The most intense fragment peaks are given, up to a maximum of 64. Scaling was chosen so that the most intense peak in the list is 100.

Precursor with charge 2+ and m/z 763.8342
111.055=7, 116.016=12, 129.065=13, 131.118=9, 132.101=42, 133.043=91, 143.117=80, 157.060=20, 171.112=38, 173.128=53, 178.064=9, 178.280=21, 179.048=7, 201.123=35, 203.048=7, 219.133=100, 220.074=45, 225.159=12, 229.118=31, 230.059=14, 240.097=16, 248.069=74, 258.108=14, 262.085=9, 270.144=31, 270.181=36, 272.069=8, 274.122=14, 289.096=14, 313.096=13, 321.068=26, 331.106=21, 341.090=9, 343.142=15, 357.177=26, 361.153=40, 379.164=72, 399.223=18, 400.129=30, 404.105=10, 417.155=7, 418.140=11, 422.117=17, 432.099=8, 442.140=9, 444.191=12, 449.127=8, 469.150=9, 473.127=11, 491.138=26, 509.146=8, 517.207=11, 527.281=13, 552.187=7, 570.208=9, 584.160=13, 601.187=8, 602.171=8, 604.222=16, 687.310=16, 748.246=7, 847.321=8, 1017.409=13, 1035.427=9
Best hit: GIVEQC(+57.02)C(+57.02)TSIC(+57.02)SL
Match confidence: secure, 99%
Runners-up: none in contention
PTMs: carbamidomethylation on C6, carbamidomethylation on C7 and carbamidomethylation on C11
Formula: C60H103N17O23S3
Calculated mass: 1525.6575 Da
Error: -2.4 ppm
Share of listed intensity explained: 51%
Bonds covered: 9 of 12
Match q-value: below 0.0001
Protein match: Insulin (INS, P01308)
Residues: 90-102
Specificity: one end was not made by the enzyme
Order not fixed by the main ion series: G1-I2, C7-S9
Ions assigned:
132.101  y1
133.043  immonium C(cam)
143.117  a2
171.112  b2
201.123  y2-18
219.133  y2
270.181  b3
357.177  internal-VEQ
361.153  y3-18
379.164  y3
399.223  b4
400.129  internal-EQC(+57.02)-18
404.105  internal-C(+57.02)C(+57.02)T-18
418.140  internal-EQC(+57.02)
422.117  internal-C(+57.02)C(+57.02)T
449.127  internal-QC(+57.02)C(+57.02)
509.146  internal-C(+57.02)C(+57.02)TS
517.207  internal-VEQC(+57.02)
527.281  b5
687.310  b6
1017.409  b9-18
1035.427  b9

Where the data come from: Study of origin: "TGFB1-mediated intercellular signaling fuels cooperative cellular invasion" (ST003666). Sample origin: Homo sapiens. Peptides were generated by digestion with trypsin. Acquired on Thermo Orbitrap Fusion Lumos Tribrid with HCD.